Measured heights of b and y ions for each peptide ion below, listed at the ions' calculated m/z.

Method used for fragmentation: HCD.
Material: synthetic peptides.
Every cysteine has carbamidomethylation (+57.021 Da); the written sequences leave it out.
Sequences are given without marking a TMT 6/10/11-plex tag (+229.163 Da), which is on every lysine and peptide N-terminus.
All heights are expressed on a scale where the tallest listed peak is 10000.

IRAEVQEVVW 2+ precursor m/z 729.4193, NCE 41
(205.097,2300) y1
(304.166,600) y2
(343.254,400) b1
(399.755,400) b5^2
(463.785,5298) b6^2
(499.355,400) b2
(528.306,10000) b7^2
(570.393,100) b3
(577.840,1200) b8^2
(699.435,1400) b4
(798.503,900) b5
(926.562,1899) b6
(1055.605,6099) b7
(1154.673,700) b8
(1253.741,100) b9

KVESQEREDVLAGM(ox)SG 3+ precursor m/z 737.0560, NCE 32
(163.071,4915) y2
(294.218,678) b1^2
(310.107,1355) y3
(343.752,508) b2^2
(367.128,847) y4
(408.273,2033) b3^2
(438.165,508) y5
(451.789,339) b4^2
(515.818,339) b5^2
(580.340,678) b6^2
(587.428,508) b1
(658.390,678) b7^2
(686.497,169) b2
(722.912,508) b8^2
(780.425,8641) b9^2
(815.539,339) b3
(829.959,4915) b10^2
(886.501,7458) b11^2
(922.020,6438) b12^2
(950.531,10000) b13^2
(1024.048,1186) b14^2
(1159.672,169) b6

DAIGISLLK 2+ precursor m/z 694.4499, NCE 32
(345.197,5098) b1
(376.276,6499) y1
(416.234,6499) b2
(489.360,3701) y2
(529.318,7500) b3
(586.340,4800) b4
(602.444,2100) y3
(689.476,7500) y4
(699.424,5200) b5
(786.456,2900) b6
(802.560,1801) y5
(859.581,10000) y6
(899.540,2800) b7
(972.665,3101) y7
(1012.624,3000) b8
(1043.703,3601) y8

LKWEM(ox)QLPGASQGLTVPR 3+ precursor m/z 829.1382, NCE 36
(175.119,300) y1
(272.172,1000) y2
(343.254,400) b1
(350.760,400) b2^2
(371.240,300) y3
(443.799,400) b3^2
(472.288,300) y4
(508.321,2100) b4^2
(541.801,1400) y11^2
(581.838,900) b5^2
(585.372,200) y5
(598.343,100) y12^2
(642.393,800) y6
(645.868,3101) b6^2
(700.512,300) b2
(702.410,1700) b7^2
(770.452,400) y7
(779.447,600) b9^2
(814.965,100) b10^2
(857.484,1000) y8
(858.481,400) b11^2
(886.591,200) b3
(928.521,500) y9
(951.021,100) b13^2
(985.543,1400) y10
(1015.634,400) b4
(1082.595,10000) y11
(1162.669,200) b5
(1195.679,800) y12
(1290.728,200) b6
(1323.738,300) y13
(1403.812,300) b7

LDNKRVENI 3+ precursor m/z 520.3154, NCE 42
(132.102,900) y1
(246.145,800) y2
(343.254,2700) b1
(458.281,10000) b2
(465.295,5400) b4^2
(494.311,700) y6^2
(551.333,4299) y7^2
(572.324,900) b3
(608.846,1899) y8^2
(630.357,500) y5
(657.401,500) b7^2